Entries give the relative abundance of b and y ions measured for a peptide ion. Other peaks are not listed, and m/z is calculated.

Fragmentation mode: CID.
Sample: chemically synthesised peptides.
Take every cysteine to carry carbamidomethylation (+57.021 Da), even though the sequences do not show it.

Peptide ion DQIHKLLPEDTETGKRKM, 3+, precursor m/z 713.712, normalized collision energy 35
244.0928 180 b2
247.6215 30 b4 2+
278.1533 30 y2
311.6690 10 b5 2+
357.1768 50 b3
360.7129 140 y6 2+
424.7531 70 b7 2+
434.2544 80 y3
475.7580 549 y8 2+
494.2358 150 b4
533.2715 200 y9 2+
537.8007 30 b9 2+
562.3494 60 y4
595.3142 440 b10 2+
597.7928 50 y10 2+
619.3708 260 y5
622.3307 270 b5
645.8381 40 b11 2+
646.3192 899 y11 2+
702.8612 260 y12 2+
720.4185 230 y6
735.4148 120 b6
759.4033 669 y13 2+
760.8832 230 b13 2+
789.3939 10 b14 2+
823.4507 799 y14 2+
848.4988 420 b7
849.4611 290 y7
853.4414 30 b15 2+
891.9802 999 y15 2+
931.4919 90 b16 2+
945.5516 10 b8
948.5222 270 y16 2+
950.5088 150 y8
995.5394 20 b17 2+
1065.5358 80 y9
1074.5942 80 b9
1189.6212 150 b10
1194.5784 20 y10
1290.6688 10 b11
1291.6311 130 y11
1404.7151 20 y12
1419.7114 30 b12
1517.7992 20 y13

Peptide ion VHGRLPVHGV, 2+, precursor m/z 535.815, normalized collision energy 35
237.1346 180 b2
294.1561 20 b3
311.1896 40 y6 2+
312.1666 170 y3
411.2350 40 y4
417.7509 50 y8 2+
448.7643 629 b8 2+
450.2572 60 b4
477.2750 999 b9 2+
486.2803 639 y9 2+
508.2878 180 y5
563.3412 100 b5
621.3719 30 y6
660.3940 50 b6
759.4624 300 b7
777.4730 10 y7
834.4944 290 y8
896.5213 10 b8

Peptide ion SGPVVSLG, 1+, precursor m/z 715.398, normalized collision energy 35
242.1135 14 b3
341.1819 125 b4
375.2238 69 y4
440.2504 749 b5
527.2824 264 b6
571.3450 97 y6
640.3665 999 b7

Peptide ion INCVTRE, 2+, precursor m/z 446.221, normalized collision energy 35
148.0604 60 y1
228.1343 370 b2
304.1616 170 y2
332.6578 120 y5 2+
372.6947 210 b6 2+
388.1649 310 b3
389.6793 190 y6 2+
405.2092 500 y3
487.2333 80 b4
504.2776 450 y4
588.2810 20 b5
664.3083 999 y5
744.3821 140 b6
778.3512 160 y6

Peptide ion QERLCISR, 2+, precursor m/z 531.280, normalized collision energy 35
175.1190 300 y1
258.1085 60 b2
262.1510 150 y2
264.1505 20 b4 2+
344.1658 10 b5 2+
375.2350 150 y3
400.7078 200 b6 2+
402.7291 999 y6 2+
414.2096 150 b3
444.2238 120 b7 2+
467.2504 320 y7 2+
535.2657 50 y4
648.3497 320 y5
687.3243 170 b5
800.4083 220 b6
804.4509 170 y6
887.4404 410 b7
933.4935 80 y7

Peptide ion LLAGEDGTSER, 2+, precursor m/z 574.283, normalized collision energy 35
227.1754 230 b2
298.2125 60 b3
304.1616 10 y2
355.2340 20 b4
391.1936 60 y3
461.1991 280 y9 2+
484.2766 60 b5
492.2412 30 y4
517.7411 100 y10 2+
549.2627 140 y5
599.3035 50 b6
664.2897 230 y6
757.3727 20 b8
793.3323 90 y7
850.3537 350 y8
921.3908 999 y9
973.4473 10 b10
1034.4749 20 y10

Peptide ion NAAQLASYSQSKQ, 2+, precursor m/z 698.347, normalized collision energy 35
257.1244 131 b3
275.1714 111 y2
362.2034 192 y3
370.6823 40 y6 2+
385.1830 141 b4
414.1983 10 y7 2+
490.2620 222 y4
498.2671 373 b5
506.2589 20 y9 2+
569.3042 454 b6
570.2882 172 y10 2+
577.2940 767 y5
605.8068 383 y11 2+
625.3122 726 b12 2+
641.3253 81 y12 2+
656.3362 232 b7
740.3574 363 y6
819.3995 242 b8
827.3893 888 y7
898.4265 807 y8
906.4316 192 b9
1011.5106 373 y9
1034.4901 232 b10
1121.5222 323 b11
1139.5691 272 y10
1210.6062 141 y11
1249.6172 999 b12

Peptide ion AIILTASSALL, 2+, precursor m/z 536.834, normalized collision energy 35
185.1284 100 b2
245.1860 130 y2
298.2125 280 b3
316.2231 50 y3
403.2551 220 y4
411.2966 310 b4
490.2871 959 y5
512.3442 789 b5
561.3243 859 y6
583.3813 729 b6
662.3719 500 y7
670.4134 330 b7
757.4454 140 b8
775.4560 350 y8
828.4825 300 b9
888.5400 110 y9
941.5666 999 b10

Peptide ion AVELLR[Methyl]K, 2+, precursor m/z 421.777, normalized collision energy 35
147.1128 50 y1
171.1128 320 b2
272.2025 30 y4 2+
300.1554 170 b3
317.2296 100 y2
336.7238 639 y5 2+
348.7238 30 b6 2+
386.2580 310 y6 2+
413.2395 340 b4
430.3136 260 y3
526.3235 110 b5
543.3977 450 y4
672.4403 999 y5
696.4403 160 b6

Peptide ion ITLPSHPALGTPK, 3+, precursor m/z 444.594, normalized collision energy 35
215.1390 100 b2
342.2080 30 y7 2+
373.7134 70 b7 2+
494.2847 60 b10 2+
502.7798 370 y10 2+
559.3218 999 y11 2+
609.8457 240 y12 2+
683.4086 10 y7

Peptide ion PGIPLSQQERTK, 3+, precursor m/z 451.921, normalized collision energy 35
155.0815 100 b2
268.1656 80 b3
365.2183 20 b4
404.2616 10 y3
438.7303 40 y7 2+
478.3024 30 b5
495.2724 20 y8 2+
533.3042 30 y4
543.7988 999 y9 2+
553.8013 10 b10 2+
600.3408 60 y10 2+
604.3251 10 b11 2+
628.8515 190 y11 2+
661.3628 30 y5
876.4534 10 y7

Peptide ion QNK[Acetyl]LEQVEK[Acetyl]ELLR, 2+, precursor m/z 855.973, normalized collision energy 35
243.1088 40 b2
288.2030 150 y2
401.2871 240 y3
413.2143 110 b3
526.2984 100 b4
530.3297 410 y4
655.3409 110 b5
700.4352 440 y5
734.9221 110 y11 2+
768.9171 10 b12 2+
783.3995 100 b6
791.9436 40 y12 2+
829.4778 999 y6
882.4680 90 b7
928.5462 410 y7
1011.5106 100 b8
1056.6047 549 y8
1181.6161 90 b9
1185.6473 699 y9
1298.7314 290 y10
1310.6587 70 b10
1423.7427 100 b11
1468.8369 180 y11
1536.8268 110 b12